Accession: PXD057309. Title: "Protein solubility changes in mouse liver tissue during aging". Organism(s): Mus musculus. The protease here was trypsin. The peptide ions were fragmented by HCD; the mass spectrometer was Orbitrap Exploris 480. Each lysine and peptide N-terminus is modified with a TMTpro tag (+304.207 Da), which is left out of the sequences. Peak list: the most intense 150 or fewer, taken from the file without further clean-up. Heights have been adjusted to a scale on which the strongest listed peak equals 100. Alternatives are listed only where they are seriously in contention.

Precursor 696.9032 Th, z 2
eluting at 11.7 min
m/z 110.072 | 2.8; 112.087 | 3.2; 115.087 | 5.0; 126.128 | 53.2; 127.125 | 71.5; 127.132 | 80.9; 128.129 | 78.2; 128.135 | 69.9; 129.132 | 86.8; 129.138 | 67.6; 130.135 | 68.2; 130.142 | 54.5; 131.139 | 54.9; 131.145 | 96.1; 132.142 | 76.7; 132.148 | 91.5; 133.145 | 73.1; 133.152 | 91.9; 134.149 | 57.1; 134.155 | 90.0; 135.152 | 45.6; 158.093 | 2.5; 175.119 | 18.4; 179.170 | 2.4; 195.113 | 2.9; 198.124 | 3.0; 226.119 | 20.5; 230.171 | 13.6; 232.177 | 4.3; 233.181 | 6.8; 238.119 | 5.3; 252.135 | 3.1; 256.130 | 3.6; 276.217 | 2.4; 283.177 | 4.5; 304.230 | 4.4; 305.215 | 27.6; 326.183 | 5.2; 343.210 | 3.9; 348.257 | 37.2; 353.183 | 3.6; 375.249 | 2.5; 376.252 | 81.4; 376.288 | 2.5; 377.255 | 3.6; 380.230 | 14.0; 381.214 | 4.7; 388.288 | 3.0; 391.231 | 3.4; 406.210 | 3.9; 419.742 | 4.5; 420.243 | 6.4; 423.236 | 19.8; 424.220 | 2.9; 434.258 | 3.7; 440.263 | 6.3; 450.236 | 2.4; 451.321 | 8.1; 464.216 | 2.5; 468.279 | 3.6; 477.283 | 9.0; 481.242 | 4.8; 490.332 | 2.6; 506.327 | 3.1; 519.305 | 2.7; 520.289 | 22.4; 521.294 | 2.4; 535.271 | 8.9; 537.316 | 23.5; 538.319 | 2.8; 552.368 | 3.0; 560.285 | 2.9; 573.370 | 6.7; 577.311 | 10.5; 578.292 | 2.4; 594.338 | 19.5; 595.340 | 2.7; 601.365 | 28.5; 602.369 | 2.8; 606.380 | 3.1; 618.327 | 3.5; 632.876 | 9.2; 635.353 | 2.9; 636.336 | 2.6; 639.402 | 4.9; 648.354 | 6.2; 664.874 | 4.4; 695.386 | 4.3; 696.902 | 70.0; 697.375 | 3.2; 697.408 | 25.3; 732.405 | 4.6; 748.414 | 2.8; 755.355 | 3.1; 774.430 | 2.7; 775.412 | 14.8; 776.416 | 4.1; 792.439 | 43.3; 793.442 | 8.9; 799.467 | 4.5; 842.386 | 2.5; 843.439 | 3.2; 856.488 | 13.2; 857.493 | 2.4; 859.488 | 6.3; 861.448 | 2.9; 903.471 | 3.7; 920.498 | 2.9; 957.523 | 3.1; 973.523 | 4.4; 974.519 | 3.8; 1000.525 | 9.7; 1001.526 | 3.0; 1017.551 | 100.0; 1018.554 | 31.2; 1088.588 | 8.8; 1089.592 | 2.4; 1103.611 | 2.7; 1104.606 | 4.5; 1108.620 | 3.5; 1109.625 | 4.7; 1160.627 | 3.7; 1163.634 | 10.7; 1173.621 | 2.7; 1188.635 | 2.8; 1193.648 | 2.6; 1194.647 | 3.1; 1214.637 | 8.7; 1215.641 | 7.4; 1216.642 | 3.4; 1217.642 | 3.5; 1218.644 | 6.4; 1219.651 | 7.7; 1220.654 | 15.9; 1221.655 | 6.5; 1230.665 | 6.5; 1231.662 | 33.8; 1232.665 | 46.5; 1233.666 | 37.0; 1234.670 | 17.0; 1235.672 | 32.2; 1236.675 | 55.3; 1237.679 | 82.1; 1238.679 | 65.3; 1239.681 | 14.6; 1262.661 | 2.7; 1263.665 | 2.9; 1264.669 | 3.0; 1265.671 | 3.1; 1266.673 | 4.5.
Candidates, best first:
* APQPTGPPPAR | 99%
Formula: C56[13C]7H102N16[15N]2O17
Mass error: +5.2 ppm
Bond coverage: 8 of 10
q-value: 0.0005
Taxon: Mus musculus
Order taken from the database: P4-T5, P9-A10
Interpreted peaks:
112.087,imm R-17
126.128,tag reporter
127.125,tag reporter
127.132,tag reporter
128.129,tag reporter
128.135,tag reporter
129.132,tag reporter
129.138,tag reporter
130.135,tag reporter
130.142,tag reporter
131.139,tag reporter
131.145,tag reporter
132.142,tag reporter
132.148,tag reporter
133.145,tag reporter
133.152,tag reporter
134.149,tag reporter
134.155,tag reporter
135.152,tag reporter
158.093,y1-17
175.119,y1
195.113,int PP
198.124,int PQ-28
226.119,int PQ
238.119,int PTG-18
252.135,int GPP
256.130,int PTG
305.215,whole tag
326.183,y3-17
343.210,y3
348.257,a1
353.183,int PTGP
376.252,b1
377.255,b1 iso1
423.236,y4-17
424.220,int PQPT
440.263,y4
450.236,int PTGPP
481.242,int PQPTG
520.289,y5-17
521.294,y5-17 iso1
537.316,y5
538.319,y5 iso1
573.370,a3
577.311,y6-17
578.292,int PQPTGP
594.338,y6
595.340,y6 iso1
601.365,b3
602.369,b3 iso1
696.902,prec^2
697.408,prec^2 iso1
774.430,y8-18
775.412,y8-17
776.416,y8-17 iso1
792.439,y8
793.442,y8 iso1
799.467,b5
856.488,b6
857.493,b6 iso1
903.471,y9-17
920.498,y9
1000.525,y10-17
1001.526,y10-17 iso1
1017.551,y10
1018.554,y10 iso1
Probably co-isolated: DDGYSTK (2+), giving y1 451.321, b2 535.271, y2 552.368, y3 639.402, b4 755.355, b5 842.386, y5 859.488, y6 974.519